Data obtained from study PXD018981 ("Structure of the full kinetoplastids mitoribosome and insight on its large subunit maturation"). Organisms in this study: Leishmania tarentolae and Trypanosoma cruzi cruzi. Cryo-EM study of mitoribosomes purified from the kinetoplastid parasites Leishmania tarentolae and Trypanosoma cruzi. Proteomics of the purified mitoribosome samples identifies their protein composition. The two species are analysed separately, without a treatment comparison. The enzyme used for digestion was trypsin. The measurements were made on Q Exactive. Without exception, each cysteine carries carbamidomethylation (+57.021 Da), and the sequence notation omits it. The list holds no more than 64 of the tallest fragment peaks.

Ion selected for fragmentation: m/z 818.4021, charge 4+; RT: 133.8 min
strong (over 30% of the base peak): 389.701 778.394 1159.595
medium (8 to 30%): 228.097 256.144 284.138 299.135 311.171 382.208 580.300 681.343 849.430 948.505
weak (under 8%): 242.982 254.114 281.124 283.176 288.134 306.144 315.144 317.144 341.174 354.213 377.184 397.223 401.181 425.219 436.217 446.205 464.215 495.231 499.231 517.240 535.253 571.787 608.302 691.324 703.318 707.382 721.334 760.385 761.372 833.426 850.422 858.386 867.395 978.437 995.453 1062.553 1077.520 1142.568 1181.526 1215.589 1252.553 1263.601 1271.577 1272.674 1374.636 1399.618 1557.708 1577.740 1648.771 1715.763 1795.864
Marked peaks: 681.34 -> y(6), 341.17 -> y(6)++, 778.39 -> y(7), 389.70 -> y(7)++, 849.43 -> y(8), 425.22 -> y(8)++, 948.51 -> y(9), 1062.55 -> y(10), 1159.60 -> y(11), 580.30 -> y(11)++, 1272.67 -> y(12), 317.14 -> b(4), 464.22 -> b(5), 535.25 -> b(6), 721.33 -> b(7), 1715.76 -> b(14), 858.39 -> b(14)++, 284.14 -> y(5)-NH3++, 760.39 -> y(7)-H2O, 761.37 -> y(7)-NH3, 1142.57 -> y(11)-NH3, 571.79 -> y(11)-NH3++, 833.43 -> y(15)-H2O++, 228.10 -> b(3)-H2O, 299.14 -> b(4)-H2O, 446.21 -> b(5)-H2O, 517.24 -> b(6)-H2O, 703.32 -> b(7)-H2O, 436.22 -> a(5), 288.13 -> SAF-H2O internal, 306.14 -> SAF internal, 311.17 -> PNV internal, 315.14 -> WQ internal, 377.18 -> SAFA internal, 382.21 -> PNVA internal, 397.22 -> PWL internal, 495.23 -> HTQQ internal, 707.38 -> PWLPNV internal
Candidate sequences: {"GTSAFAWQWWHTQQPWLPNVAPPNHTGR": 0.90}
Chemical formula: C153H208N44O38; Calculated monoisotopic mass: 3269.5696 Da; Mass error: +3.0 ppm; Intensity explained: 80%; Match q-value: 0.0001; Residues whose order the peaks leave open: G1-A4, Q8-Q14, P15-W16, P23-R28